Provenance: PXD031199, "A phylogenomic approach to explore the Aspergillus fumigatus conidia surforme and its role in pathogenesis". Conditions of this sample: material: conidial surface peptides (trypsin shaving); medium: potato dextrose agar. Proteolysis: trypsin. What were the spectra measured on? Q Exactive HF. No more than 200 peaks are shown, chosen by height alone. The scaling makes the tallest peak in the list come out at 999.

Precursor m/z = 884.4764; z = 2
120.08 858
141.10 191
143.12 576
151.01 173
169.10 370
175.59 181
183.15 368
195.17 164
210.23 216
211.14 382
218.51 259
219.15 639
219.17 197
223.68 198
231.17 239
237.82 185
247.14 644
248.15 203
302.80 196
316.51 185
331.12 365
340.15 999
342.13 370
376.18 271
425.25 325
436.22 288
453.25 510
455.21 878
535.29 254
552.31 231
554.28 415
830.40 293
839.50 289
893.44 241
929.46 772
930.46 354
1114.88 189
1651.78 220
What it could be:
#1 FVEPIEDVPAGNIVGLV, probability 75%
Interpreted peaks: {"120.08": "imm F", "219.15": "a2", "231.17": "y2", "247.14": "b2", "248.15": "b2 iso1", "376.18": "b3", "453.25": "int PAGNI", "455.21": "int PIED", "552.31": "int PAGNIV", "554.28": "int PIEDV", "830.40": "b7", "839.50": "y9", "929.46": "b8", "930.46": "b8 iso1"}